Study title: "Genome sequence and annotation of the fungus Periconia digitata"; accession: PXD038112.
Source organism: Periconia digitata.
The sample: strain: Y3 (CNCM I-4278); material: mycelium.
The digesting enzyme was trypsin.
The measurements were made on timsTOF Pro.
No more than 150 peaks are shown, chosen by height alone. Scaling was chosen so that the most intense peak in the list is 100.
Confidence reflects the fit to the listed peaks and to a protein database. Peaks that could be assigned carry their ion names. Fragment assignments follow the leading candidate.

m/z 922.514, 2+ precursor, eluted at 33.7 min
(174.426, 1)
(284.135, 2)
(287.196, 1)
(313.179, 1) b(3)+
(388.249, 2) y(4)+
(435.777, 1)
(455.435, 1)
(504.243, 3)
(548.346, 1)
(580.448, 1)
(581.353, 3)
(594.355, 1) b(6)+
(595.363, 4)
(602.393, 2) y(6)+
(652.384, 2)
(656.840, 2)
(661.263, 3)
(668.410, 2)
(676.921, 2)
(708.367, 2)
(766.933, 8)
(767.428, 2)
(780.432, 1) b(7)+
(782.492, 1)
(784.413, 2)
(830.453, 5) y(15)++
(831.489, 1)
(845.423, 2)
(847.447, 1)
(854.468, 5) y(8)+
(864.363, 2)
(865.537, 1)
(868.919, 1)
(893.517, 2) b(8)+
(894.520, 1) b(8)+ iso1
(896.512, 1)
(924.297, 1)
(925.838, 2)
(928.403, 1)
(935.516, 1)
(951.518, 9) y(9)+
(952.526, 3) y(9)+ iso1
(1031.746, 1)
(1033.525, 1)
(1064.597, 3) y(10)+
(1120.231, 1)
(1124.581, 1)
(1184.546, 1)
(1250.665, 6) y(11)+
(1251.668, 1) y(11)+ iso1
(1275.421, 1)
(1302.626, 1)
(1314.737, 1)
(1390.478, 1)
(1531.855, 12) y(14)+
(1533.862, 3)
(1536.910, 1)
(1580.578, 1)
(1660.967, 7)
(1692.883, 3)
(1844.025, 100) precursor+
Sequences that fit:
1. AIQPAIWIPHDTIGIAK (confidence 0.99)
Mods: none | Theoretical neutral mass: 1843.0356 Da | Backbone bonds with an ion: 8 of 16 | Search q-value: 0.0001 | Organism: Periconia digitata | Precursor neutral mass: 1843.013 Da | Order taken from the database: A1-I2, P4-I6, H10-D11, T12-I13, G14-K17